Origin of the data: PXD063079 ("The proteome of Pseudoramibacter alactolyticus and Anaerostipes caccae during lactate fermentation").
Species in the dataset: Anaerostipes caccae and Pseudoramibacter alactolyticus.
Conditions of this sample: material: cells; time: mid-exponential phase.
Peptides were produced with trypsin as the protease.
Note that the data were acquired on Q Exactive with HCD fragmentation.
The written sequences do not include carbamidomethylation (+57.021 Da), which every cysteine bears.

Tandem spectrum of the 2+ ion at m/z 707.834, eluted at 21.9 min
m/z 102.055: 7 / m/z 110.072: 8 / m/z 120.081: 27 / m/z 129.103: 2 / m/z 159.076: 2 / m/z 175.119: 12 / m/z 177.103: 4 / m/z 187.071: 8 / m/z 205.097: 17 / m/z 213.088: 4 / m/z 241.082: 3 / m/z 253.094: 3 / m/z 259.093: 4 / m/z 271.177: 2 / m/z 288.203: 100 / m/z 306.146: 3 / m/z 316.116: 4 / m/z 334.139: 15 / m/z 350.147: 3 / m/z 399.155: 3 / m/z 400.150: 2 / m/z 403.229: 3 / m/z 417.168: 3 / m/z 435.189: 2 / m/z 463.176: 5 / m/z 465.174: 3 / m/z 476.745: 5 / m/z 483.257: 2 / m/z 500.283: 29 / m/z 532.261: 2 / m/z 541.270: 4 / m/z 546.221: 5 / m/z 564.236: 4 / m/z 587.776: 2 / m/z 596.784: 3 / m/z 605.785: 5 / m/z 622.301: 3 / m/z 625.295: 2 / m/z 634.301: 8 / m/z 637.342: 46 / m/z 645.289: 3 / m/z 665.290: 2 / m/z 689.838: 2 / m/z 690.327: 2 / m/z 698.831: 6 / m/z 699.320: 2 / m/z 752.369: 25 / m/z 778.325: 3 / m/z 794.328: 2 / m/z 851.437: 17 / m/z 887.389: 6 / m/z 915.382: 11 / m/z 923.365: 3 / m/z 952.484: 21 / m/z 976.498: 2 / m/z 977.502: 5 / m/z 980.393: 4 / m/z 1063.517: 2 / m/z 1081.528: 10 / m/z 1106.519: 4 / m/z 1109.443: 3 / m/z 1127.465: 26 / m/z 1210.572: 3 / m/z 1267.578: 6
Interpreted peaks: 288.20 -> y2, 637.34 -> y5, 500.28 -> y4, 120.08 -> Imm-F, 1127.47 -> b10, 752.37 -> y6, 952.48 -> y8, 205.10 -> b2, 851.44 -> y7, 334.14 -> b3, 175.12 -> y1, 915.38 -> b8, 1081.53 -> y9, 110.07 -> Imm-H, 634.30 -> y11^2+, 187.07 -> internal-GE, 102.06 -> Imm-E, 698.83 -> p-H2O^2+, 887.39 -> a8, 476.75 -> y8^2+, 546.22 -> b5-H2O, 605.79 -> y10^2+, 541.27 -> y9^2+, 177.10 -> a2, 316.12 -> internal-GEE, 213.09 -> internal-PD, 259.09 -> internal-EE, 350.15 -> internal-DHP, 465.17 -> internal-DHPD, 306.15 -> a3, 645.29 -> b6-H2O, 1109.44 -> b10-H2O, 1210.57 -> y10, 778.33 -> b7, 403.23 -> y3, 241.08 -> internal-EE-H2O, 253.09 -> internal-DH, 596.78 -> y10-H2O^2+, 1063.52 -> y9-H2O, 159.08 -> internal-GE-CO, 532.26 -> y9-H2O^2+, 625.30 -> y11-H2O^2+, 699.32 -> p-NH3^2+, 271.18 -> y2-NH3, 483.26 -> y4-NH3
Sequence: FGEETVDHPDIR
Conf.: 99%
PTMs: none | Explained intensity: 90% | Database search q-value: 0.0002 | Protein: Uncharacterized protein (ANACAC_01344, B0MCQ2) | Protein positions: 120-131 | Protein's organism: Anaerostipes caccae | Neutral mass: 1413.653 Da | Residues whose order the peaks leave open: none